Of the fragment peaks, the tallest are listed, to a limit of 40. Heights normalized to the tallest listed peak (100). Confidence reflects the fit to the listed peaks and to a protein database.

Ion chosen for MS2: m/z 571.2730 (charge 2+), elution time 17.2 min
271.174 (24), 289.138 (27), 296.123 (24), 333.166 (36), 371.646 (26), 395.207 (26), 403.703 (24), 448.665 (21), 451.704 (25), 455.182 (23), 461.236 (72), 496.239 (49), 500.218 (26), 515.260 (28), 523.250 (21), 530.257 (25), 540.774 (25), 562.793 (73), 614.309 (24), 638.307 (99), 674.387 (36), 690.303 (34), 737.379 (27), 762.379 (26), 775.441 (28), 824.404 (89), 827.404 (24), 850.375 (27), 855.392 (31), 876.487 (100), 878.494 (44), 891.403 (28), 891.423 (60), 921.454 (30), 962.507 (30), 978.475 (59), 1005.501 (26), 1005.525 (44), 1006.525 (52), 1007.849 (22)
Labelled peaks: 496.239: y4, 638.307: y6, 737.379: y7, 824.404: y8, 921.454: y9, 461.236: y9++, 978.475: y10, 403.703: y8-H2O++
Best candidate: YGPSVAAYADK [99%]
Share of listed intensity explained: 30%
Bond coverage: 6 of 10
Observed mass: 1140.531 Da

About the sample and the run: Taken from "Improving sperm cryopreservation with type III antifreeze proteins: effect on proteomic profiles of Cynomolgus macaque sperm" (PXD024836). Experimental condition: organism: Macaca fascicularis; material: sperm. Proteins were subjected to digestion with trypsin. The instrument used was timsTOF Pro.